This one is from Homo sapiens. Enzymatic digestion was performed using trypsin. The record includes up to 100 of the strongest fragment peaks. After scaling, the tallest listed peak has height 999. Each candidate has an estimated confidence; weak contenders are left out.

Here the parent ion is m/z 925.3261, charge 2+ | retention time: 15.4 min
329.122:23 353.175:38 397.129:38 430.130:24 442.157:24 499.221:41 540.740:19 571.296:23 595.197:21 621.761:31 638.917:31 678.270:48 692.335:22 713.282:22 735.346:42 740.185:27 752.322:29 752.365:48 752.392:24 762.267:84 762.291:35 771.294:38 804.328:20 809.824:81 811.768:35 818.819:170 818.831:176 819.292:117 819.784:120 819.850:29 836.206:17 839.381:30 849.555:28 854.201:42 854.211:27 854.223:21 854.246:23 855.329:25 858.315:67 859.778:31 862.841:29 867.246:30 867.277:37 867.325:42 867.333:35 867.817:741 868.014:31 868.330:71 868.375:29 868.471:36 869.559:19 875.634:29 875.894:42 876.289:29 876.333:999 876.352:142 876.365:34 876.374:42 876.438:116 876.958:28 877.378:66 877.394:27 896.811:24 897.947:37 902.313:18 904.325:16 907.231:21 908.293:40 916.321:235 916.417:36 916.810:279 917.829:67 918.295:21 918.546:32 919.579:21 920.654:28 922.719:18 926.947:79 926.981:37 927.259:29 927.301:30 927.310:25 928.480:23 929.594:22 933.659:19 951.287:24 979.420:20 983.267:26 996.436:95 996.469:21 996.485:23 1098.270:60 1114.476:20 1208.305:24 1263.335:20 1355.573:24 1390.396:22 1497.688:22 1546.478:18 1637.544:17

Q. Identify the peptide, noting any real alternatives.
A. DPDS(ph)DEDEDYERER
Confidence: 0.99
Competing matches: none in contention

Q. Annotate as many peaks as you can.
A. 397.129 (b4-H3PO4), 571.296 (y4-H2O), 678.270 (y10++), 735.346 (y5-NH3), 752.365 (y5), 818.819 (y13-H3PO4++), 819.292 (y12++), 836.206 (b7-H2O), 854.211 (b7), 867.817 (y13++), 876.333 (precursor-H3PO4++), 916.321 (precursor-H2O++), 916.810 (precursor-NH3++), 979.420 (y7-NH3), 983.267 (b8), 996.436 (y7), 1098.270 (b9), 1390.396 (b11), 1546.478 (b12), 1637.544 (y12)

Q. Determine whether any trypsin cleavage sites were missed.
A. No cut occurred after R12, so the count is 1.